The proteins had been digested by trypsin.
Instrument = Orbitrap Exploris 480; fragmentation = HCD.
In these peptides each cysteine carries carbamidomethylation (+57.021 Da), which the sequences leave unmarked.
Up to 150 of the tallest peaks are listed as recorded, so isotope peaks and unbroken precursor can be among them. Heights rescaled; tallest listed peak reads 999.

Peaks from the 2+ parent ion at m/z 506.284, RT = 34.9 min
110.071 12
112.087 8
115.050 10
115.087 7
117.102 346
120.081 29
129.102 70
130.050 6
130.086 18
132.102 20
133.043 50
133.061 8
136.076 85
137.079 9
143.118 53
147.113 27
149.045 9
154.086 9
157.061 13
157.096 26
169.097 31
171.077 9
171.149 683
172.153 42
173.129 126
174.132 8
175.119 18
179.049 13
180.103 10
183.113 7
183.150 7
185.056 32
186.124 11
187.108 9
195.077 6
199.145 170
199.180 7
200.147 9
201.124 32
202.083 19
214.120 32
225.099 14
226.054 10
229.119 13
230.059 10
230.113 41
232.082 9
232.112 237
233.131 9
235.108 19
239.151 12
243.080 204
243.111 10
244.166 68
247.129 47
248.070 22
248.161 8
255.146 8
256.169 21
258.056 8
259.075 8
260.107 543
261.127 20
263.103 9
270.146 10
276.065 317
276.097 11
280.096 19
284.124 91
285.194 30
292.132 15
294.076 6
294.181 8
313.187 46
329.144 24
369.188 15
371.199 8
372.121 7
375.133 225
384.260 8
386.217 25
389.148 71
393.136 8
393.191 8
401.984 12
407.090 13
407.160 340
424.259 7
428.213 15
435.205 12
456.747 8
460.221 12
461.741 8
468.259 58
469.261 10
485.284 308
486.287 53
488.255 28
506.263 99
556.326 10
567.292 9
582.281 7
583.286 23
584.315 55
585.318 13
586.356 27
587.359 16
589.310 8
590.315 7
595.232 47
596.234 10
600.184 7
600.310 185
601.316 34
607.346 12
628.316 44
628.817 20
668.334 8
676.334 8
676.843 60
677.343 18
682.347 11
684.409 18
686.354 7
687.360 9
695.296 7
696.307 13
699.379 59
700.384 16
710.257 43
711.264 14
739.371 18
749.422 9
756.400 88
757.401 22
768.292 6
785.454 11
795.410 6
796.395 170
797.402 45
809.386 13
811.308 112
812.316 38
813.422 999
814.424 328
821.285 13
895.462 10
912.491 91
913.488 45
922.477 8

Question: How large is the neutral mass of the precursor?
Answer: (m/z − 1.00728) × 2 = 1010.553 Da.

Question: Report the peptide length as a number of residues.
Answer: It contains 10 residues.

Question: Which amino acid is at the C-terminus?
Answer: N = asparagine.

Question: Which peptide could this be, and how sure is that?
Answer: VVGGVDVRPN, high, 99%

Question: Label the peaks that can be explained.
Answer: 133.061 = y1, 230.113 = y2, 386.217 = y3, 485.284 = y4, 600.310 = y5, 699.379 = y6, 756.400 = y7, 813.422 = y8, 912.491 = y9, 456.747 = y9++, 199.145 = b2, 256.169 = b3, 313.187 = b4, 115.050 = y1-H2O, 369.188 = y3-NH3, 468.259 = y4-NH3, 583.286 = y5-NH3, 682.347 = y6-NH3, 739.371 = y7-NH3, 795.410 = y8-H2O, 796.395 = y8-NH3, 895.462 = y9-NH3, 171.149 = a2, 285.194 = a4, 129.102 = internal-VG-CO, 157.096 = internal-VG, 214.120 = internal-VGG, 329.144 = internal-GGVD, 112.087 = immonium R-NH3, 172.153 = a2 isotope, 200.147 = b2 isotope, 469.261 = y4-NH3 isotope, 486.287 = y4 isotope, 601.316 = y5 isotope, 700.384 = y6 isotope, 757.401 = y7 isotope, 797.402 = y8-NH3 isotope, 814.424 = y8 isotope, 913.488 = y9 isotope

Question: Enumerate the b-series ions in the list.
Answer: b2, b3 and b4.

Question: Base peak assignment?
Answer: m/z 813.422 is due to y8, that is, the last 8 residues (GGVDVRPN), charge 1+.

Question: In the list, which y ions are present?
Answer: y1, y2, y3, y4, y5, y6, y7, y8 and y9.

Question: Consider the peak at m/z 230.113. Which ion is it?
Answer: m/z 230.113, ion y2, the last 2 residues (PN), charge 1+.